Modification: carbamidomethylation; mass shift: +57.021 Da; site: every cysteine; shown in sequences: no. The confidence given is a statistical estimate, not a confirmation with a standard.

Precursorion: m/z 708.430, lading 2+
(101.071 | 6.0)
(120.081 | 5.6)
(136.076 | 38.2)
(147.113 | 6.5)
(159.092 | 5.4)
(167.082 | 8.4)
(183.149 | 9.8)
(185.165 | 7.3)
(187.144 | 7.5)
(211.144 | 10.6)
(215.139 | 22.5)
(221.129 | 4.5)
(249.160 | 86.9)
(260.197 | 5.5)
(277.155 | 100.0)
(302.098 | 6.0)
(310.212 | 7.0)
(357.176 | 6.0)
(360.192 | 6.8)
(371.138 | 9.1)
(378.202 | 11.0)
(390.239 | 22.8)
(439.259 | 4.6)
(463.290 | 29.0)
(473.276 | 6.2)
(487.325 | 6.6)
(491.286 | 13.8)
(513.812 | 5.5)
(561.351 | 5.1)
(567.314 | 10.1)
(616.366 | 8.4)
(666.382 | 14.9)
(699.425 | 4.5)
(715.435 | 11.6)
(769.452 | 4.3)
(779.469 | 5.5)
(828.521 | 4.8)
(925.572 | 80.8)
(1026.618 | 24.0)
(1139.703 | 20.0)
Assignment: LYLTPIVEQVIK
Chance of being right: 0.99
Competing matches: none in contention
Molecular formula: C68H114N14O18 | Calculated mass: 1414.8436 Da | Share of listed intensity explained: 91% | Bonds covered: 9 of 11 | Measured neutral mass: 1414.845 Da
Fragment annotation:
ion	m/z
b2	277.155
a2	249.160
y8	925.572
imm Y	136.076
y8^2	463.290
y9	1026.618
b3	390.239
internal LT	215.139
y10	1139.703
internal PIVEQV	666.382
b4	491.286
y6	715.435
internal YLT	378.202
internal PI	211.144
internal PIVEQ	567.314
internal PI-28	183.149
y5	616.366
internal LT-28	187.144
internal PIV	310.212
internal YLT-18	360.192
y4	487.325
y1	147.113
b4-18	473.276
imm Q	101.071
internal VEQ	357.176
y2	260.197
y9^2	513.812
y10-18^2	561.351
y7	828.521
internal PIVE	439.259
precursor-18^2	699.425

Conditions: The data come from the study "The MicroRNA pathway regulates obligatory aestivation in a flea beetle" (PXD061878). In terms of species, the sample is from Psylliodes chrysocephalus. Sample conditions: material: whole body, adult females (pool of 4). Proteolysis was carried out with trypsin. Recorded with HCD fragmentation (instrument: Q Exactive).